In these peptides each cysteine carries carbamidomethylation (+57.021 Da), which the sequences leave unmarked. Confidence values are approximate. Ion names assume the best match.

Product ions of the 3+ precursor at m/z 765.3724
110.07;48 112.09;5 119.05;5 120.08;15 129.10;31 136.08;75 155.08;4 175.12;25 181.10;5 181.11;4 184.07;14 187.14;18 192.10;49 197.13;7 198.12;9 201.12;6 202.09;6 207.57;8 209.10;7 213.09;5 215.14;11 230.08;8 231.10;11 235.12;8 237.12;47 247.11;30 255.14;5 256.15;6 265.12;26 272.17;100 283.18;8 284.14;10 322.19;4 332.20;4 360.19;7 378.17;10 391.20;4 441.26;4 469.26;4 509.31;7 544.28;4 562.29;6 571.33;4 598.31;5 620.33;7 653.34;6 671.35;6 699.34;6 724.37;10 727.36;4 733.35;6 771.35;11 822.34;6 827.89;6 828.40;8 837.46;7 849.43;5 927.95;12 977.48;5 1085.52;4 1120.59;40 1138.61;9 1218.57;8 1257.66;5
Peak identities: no assignments
Match: no confident match
Observed mass: 2293.095 Da

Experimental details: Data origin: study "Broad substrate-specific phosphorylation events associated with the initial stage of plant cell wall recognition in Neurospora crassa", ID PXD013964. Derived from Neurospora crassa. The sample: strain: FGSC 2489; genotype: wild type; medium: Vogel's salts, pre-grown on 2% sucrose; treatment: D-galacturonic acid + L-rhamnose; dose: 1 mM each; time: 2 minute; extract: IMAC phosphopeptide enrichment. The spectra were recorded on Q Exactive.